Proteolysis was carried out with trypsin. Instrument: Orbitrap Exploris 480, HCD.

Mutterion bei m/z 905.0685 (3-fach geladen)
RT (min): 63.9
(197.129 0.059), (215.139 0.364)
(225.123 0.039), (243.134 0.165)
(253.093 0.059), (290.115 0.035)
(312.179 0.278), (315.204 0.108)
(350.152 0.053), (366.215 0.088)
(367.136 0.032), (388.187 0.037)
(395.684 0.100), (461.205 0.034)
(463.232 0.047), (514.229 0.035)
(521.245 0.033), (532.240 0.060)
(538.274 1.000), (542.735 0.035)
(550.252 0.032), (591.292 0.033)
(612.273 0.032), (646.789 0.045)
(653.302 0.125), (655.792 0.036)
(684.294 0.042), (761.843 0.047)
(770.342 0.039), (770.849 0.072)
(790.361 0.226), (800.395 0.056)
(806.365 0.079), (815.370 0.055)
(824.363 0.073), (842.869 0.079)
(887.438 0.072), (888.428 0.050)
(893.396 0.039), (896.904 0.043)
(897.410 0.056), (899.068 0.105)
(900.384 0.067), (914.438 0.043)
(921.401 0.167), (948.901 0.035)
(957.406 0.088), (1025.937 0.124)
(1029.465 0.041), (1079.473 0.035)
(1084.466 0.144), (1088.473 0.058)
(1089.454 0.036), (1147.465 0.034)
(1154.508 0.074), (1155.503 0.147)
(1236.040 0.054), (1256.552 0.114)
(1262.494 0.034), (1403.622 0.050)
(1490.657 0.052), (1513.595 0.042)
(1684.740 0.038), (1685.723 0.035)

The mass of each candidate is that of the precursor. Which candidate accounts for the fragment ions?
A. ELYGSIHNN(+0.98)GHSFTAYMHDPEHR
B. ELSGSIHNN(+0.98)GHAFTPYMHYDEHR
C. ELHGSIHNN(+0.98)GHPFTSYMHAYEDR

ELYGSIHNN(+0.98)GHSFTAYMHDPEHR, listed as A. b and y ions matched to peaks: 30 for A, 4 for B and 11 for C.

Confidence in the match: 0.99
Peak labels:
m/z 215.139: a2+
m/z 225.123: b2-H2O+
m/z 243.134: b2+
m/z 253.093: internal-HD
m/z 312.179: y2+
m/z 367.136: internal-HNN(+0.98)
m/z 388.187: b3-H2O+
m/z 395.684: y6++
m/z 461.205: y7++
m/z 521.245: y4-NH3+
m/z 532.240: b5-H2O+
m/z 538.274: y4+
m/z 542.735: y8++
m/z 550.252: b5+
m/z 612.273: b11++
m/z 646.789: b12-H2O++
m/z 653.302: y5+
m/z 655.792: b12++
m/z 770.849: b14-H2O++
m/z 790.361: y6+
m/z 800.395: b7+
m/z 806.365: b15-H2O++
m/z 815.370: b15++
m/z 824.363: y21+++
m/z 842.869: y14++
m/z 896.904: b16++
m/z 897.410: b8-NH3+
m/z 899.068: precursor-H2O+++
m/z 900.384: y15++
m/z 914.438: b8+
m/z 921.401: y7+
m/z 948.901: y16-NH3++
m/z 957.406: y16++
m/z 1025.937: y17++
m/z 1029.465: b9+
m/z 1084.466: y8+
m/z 1088.473: b19++
m/z 1154.508: y20++
m/z 1155.503: y9+
m/z 1236.040: y21++
m/z 1256.552: y10+
m/z 1403.622: y11+
m/z 1490.657: y12+
m/z 1684.740: y14+